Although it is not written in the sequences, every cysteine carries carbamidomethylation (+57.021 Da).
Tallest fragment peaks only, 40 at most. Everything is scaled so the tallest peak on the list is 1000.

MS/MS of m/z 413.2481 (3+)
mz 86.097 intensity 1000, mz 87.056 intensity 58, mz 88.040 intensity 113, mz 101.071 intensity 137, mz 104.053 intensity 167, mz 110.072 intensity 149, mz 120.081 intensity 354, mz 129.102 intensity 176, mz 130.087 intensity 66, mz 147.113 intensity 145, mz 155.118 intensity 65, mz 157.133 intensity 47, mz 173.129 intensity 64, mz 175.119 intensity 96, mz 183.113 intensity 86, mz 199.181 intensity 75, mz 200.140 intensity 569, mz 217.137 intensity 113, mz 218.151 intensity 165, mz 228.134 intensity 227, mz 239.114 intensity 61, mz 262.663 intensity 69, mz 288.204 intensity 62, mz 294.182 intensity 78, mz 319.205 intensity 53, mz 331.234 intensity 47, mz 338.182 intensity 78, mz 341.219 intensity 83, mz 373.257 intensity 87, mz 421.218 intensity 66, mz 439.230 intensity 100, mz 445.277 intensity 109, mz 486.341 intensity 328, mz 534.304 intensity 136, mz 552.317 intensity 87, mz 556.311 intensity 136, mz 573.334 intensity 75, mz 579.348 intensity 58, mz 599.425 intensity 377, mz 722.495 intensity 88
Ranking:
1. SIHTLLQNLAK: high
PTMs: none; Formula: C55H96N16O16; Calculated monoisotopic mass: 1236.7190 Da; Mass error: +2.8 ppm; Explained intensity: 58%; Backbone bonds with an ion: 8 of 10; From protein: BDNF/NT-3 growth factors receptor (Ntrk2, P15209); Location: 801-811; Protein's organism: Mus musculus; Observed mass: 1236.722 Da; Residues whose order the peaks leave open: S1-H3
Assigned peaks: 147.113 = y1, 218.151 = y2, 331.234 = y3, 445.277 = y4, 573.334 = y5, 338.182 = b3, 439.230 = b4, 552.317 = b5, 129.102 = y1-18, 130.087 = y1-17, 200.140 = y2-18, 556.311 = y5-17, 183.113 = b2-18, 421.218 = b4-18, 534.304 = b5-18, 173.129 = a2, 239.114 = internal HT, 86.097 = L/I immonium, 87.056 = N immonium, 101.071 = Q immonium, 110.072 = H immonium
Likely interfering peptide: NLILVVR (2+, m/z 413.78): 175.119 = y1, 228.134 = b2, 341.219 = b3, 373.257 = y3, 486.341 = y4, 599.425 = y5

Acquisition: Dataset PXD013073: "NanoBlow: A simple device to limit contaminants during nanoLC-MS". Biological source: Mus musculus. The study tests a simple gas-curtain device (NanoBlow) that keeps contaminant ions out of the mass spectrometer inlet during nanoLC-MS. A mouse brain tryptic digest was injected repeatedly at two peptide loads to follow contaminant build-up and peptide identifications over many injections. Enzymatic digestion was performed using trypsin. Fragmentation: HCD; instrument: Q Exactive.